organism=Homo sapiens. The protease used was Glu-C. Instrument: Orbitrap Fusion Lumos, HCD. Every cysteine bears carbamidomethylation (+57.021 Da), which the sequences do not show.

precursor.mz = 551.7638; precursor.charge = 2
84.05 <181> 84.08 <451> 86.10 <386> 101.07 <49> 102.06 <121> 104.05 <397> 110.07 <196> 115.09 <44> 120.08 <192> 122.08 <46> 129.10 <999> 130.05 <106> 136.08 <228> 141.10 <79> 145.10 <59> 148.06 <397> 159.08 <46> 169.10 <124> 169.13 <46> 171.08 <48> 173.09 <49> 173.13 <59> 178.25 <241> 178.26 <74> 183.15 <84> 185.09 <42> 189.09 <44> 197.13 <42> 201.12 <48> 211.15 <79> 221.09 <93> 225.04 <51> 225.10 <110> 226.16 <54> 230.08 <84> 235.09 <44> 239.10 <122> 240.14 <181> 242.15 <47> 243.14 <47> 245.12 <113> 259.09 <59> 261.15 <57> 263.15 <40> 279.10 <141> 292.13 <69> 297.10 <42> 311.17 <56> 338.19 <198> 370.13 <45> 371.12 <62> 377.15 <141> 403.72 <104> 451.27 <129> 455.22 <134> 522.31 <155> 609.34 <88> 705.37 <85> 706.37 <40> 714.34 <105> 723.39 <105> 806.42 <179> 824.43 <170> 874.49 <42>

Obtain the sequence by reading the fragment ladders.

Precursor: m/z 551.7638; charge: 2+; neutral mass: 1101.513 Da.

In the b series, reading runs from the N-terminus and begins at a proton (1.007):
b2 225.10: +224.09 = possibly H + S (order not shown)
b3 338.19: +113.09 = L/I
b4 451.27: +113.08 = L/I
b5 522.31: +71.04 = A
b6 609.34: +87.03 = S
b7 723.39: +114.05 = N
b8 824.43: +101.04 = T
The last b ion falls 260.08 short of MH+ minus water, which corresponds to possibly E + M (order not shown)

These steps get as far as {224.09}LLASNT{260.08}, leaving the gaps open. I and L are not distinguished.

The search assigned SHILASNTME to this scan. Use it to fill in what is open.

224.09 Da is SH, whose residues add up to 224.091.
260.08 Da is ME, whose residues add up to 260.083.
Its calculated mass is 1101.512 Da, and the precursor gives 1101.513.

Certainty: 99%
What each peak is:
* 104.05 = Imm-M
* 148.06 = y1
* 86.10 = Imm-L/I
* 338.19 = b3
* 110.07 = Imm-H
* 84.05 = Imm-E-H2O
* 806.42 = b8-H2O
* 824.43 = b8
* 522.31 = b5
* 279.10 = y2
* 451.27 = b4
* 102.06 = Imm-E
* 225.10 = b2
* 130.05 = y1-H2O
* 723.39 = b7
* 403.72 = b8-H2O++
* 609.34 = b6
* 705.37 = b7-H2O